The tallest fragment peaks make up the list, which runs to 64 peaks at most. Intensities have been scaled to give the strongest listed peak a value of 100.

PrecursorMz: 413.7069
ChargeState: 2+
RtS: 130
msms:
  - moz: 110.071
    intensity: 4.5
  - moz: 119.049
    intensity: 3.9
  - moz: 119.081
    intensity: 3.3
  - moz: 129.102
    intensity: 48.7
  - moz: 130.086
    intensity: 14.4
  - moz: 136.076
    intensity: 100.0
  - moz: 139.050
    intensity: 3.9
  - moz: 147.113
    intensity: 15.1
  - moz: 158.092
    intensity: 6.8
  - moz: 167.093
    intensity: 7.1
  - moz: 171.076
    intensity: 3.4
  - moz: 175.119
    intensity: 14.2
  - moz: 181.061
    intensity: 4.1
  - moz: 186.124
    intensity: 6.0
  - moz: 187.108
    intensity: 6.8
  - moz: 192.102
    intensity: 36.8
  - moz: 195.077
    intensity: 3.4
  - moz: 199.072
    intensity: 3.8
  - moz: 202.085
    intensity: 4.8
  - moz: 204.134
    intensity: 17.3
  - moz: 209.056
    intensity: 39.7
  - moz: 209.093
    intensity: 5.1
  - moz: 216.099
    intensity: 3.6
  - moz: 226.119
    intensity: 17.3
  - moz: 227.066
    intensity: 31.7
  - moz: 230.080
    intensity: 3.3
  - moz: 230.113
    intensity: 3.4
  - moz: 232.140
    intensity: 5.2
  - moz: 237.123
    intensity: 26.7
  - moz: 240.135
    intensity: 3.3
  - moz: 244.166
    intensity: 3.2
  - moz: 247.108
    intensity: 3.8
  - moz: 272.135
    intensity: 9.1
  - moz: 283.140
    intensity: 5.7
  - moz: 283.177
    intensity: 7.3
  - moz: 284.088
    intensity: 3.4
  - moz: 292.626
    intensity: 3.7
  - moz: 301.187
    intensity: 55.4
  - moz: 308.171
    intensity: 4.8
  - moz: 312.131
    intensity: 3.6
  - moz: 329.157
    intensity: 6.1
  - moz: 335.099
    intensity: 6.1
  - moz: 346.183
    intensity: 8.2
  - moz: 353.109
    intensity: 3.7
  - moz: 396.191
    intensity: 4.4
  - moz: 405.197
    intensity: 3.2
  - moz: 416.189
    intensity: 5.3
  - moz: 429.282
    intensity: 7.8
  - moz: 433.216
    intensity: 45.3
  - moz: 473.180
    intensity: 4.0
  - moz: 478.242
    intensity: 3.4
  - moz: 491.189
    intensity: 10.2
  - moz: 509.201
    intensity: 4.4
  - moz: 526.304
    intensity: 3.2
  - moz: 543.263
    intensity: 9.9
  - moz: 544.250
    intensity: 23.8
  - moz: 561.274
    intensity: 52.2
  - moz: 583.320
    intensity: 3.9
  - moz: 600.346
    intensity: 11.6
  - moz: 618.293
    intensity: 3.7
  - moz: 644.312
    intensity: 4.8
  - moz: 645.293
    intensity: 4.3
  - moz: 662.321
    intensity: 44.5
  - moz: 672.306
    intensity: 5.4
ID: [-18.0106]-EDGNKPGK - likely, 70% / other - unlikely, 30%
Measured neutral mass: 825.399 Da
Annotated peaks:
y1 +K	147.11
y2 +G	204.13
y3 +P	301.19
y4 +K	429.28
y6 +GN	600.35
b2 +[-18.0106]-ED	227.07
b3 +G	284.09
y1-18	129.10
y1-17	130.09
y2-18	186.12
y2-17	187.11
y3-18	283.18
y5-17	526.30
y6-17	583.32
b2-18	209.06
b5-17	509.20
a2	199.07
precursor-17^2	405.20

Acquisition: The sample derives from Homo sapiens. Recorded for this sample: strain: HEK293T; material: cells; genotype: overexpression of Flag-tagged Amuc_2172; treatment: bait: Flag-Amuc_2172; extract: anti-Flag immunoprecipitation. Enzyme used for proteolysis: trypsin. Acquisition details: instrument Orbitrap Fusion Lumos, fragmentation HCD.